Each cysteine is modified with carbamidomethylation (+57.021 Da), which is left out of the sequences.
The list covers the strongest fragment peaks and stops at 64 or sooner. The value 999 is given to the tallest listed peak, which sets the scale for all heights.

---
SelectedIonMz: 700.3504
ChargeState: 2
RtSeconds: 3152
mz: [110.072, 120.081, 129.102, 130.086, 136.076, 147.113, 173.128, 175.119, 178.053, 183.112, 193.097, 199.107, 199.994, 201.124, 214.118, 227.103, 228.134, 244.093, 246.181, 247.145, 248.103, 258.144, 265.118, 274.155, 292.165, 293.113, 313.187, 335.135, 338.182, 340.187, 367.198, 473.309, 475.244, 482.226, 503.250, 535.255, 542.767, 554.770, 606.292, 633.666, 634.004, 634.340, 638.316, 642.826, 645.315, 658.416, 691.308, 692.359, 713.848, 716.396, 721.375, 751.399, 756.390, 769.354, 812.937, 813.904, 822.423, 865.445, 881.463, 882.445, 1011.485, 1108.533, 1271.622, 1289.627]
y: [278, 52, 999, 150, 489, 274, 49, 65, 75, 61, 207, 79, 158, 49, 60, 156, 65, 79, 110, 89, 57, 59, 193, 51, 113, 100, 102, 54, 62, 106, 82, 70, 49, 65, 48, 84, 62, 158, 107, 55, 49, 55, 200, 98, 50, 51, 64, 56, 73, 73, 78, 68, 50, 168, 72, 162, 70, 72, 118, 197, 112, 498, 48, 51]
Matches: {"KYPEIYACVEK": 0.99}
Mass error: +0.6 ppm
Protein's organism: Tenebrio molitor
Order not fixed by the main ion series: K1-Y2, C8-E10
What each peak is: 129.102 y1-H2O, 1108.533 y9, 136.076 imm Y, 147.113 y1, 882.445 y7, 769.354 y6, 554.770 y9²⁺, 130.086 y1-NH3, 292.165 b2, 1011.485 y8, 606.292 y5, 340.187 int PEI, 535.255 y4, 865.445 b7, 258.144 y2-H2O, 274.155 b2-H2O, 503.250 int YPEI
Looks chimeric with: VTHHVRPQDVDVGADLNVK (3+, m/z 700.37): 201.124 b2, 246.181 y2, 338.182 b3, 473.309 y4, 475.244 b4, 716.396 y7

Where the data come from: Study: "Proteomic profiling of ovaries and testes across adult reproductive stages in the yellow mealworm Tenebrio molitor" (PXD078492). Organism(s): Tenebrio molitor. Sample conditions: material: ovary; time: 1 days post-eclosion. Peptides were produced with trypsin as the protease. Spectra were recorded on Q Exactive HF using HCD fragmentation.